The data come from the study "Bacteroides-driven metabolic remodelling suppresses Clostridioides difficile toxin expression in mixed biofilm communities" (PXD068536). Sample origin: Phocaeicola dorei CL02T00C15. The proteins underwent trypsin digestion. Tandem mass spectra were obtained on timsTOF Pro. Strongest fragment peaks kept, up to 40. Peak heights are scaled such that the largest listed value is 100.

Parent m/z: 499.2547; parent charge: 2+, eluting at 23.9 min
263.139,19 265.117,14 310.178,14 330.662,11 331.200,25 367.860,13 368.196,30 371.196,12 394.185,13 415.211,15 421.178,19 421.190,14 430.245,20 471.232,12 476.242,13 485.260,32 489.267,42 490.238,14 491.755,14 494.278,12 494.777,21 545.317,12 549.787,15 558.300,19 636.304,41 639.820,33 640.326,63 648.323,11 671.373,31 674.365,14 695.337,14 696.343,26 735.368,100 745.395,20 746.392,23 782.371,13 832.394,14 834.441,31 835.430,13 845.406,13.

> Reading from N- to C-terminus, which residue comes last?
K (lysine).

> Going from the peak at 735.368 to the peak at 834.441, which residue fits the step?
The spacing of 99.073 matches valine (V), whose residue mass is 99.068.

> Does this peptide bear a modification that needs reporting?
Yes. Modification entry: oxidation on M4.

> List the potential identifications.
YVVM(+15.99)SAPSK, near certain, 99%

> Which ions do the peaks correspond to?
y3 (331.200); y5 (489.267); y6 (636.304); y7 (735.368); y8 (834.441); b2 (263.139); y7-CH4SO (671.373)

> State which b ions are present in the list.
b2.

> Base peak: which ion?
The peak at m/z 735.368 is y7: the last 7 residues (VMSAPSK), charge 1+.

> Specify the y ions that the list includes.
y3, y5, y6, y7 and y8.